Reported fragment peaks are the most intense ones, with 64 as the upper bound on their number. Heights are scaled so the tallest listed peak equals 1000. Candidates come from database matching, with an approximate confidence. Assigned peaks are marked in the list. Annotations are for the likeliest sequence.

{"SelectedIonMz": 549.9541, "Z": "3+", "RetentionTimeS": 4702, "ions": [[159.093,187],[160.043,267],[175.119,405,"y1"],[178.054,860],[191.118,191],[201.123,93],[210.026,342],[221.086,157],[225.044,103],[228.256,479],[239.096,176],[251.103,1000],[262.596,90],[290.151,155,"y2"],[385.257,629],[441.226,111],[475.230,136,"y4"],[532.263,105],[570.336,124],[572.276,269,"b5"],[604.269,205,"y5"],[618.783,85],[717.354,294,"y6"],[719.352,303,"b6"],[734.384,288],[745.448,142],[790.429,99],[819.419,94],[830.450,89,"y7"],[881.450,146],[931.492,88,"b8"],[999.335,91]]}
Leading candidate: (+57.02)-RGVSDFVILEANDR 65%
Precursor neutral mass: 1646.840 Da

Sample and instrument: The material is from Temnothorax nylanderi. The digesting enzyme was trypsin. Fragmentation was carried out by HCD, with Q Exactive HF as the instrument.